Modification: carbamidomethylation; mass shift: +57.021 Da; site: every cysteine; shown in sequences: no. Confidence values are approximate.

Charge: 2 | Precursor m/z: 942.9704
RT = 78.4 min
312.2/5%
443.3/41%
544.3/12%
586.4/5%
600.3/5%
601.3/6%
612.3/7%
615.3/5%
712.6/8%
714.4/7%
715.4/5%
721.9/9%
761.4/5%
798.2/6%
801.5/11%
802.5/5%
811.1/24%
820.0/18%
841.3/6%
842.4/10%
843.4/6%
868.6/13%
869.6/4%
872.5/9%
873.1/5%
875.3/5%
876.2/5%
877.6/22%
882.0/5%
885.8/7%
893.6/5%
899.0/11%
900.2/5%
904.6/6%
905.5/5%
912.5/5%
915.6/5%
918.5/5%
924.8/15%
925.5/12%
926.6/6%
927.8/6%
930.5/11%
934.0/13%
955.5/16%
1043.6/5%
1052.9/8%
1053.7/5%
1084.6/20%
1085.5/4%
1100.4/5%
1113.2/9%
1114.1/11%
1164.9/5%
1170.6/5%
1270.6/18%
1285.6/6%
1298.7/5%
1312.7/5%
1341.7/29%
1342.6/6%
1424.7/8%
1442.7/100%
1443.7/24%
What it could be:
1) RADGTVNQIEGEATPVN[Deamidated]L - confident
Modifications: deamidation on N17
Theoretical neutral mass: 1883.9225 Da
Intensity explained: 63%
Identified fragments: 443.3 y4; 544.3 y5; 600.3 b6; 615.3 y6; 714.4 b7; 721.9 b14^2+; 801.5 y8; 802.5 y8 M+1; 820.0 b16^2+; 842.4 b8; 843.4 b8 M+1; 868.6 b17-H2O^2+; 877.6 b17^2+; 912.5 y9-H2O; 930.5 y9; 934.0 p-H2O^2+; 955.5 b9; 1043.6 y10; 1084.6 b10; 1085.5 b10 M+1; 1270.6 b12; 1285.6 y12; 1341.7 b13; 1342.6 b13 M+1; 1424.7 b14-H2O; 1442.7 b14; 1443.7 b14 M+1

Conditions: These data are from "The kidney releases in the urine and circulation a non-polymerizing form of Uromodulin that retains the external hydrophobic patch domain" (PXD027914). The specimen is from Homo sapiens. Sample details: method: Orbitrap Fusion Lumos, chymotrypsin digest, CID. Protease: chymotrypsin. The fragmentation method was CID. Fragment m/z values are accurate only to about 0.5.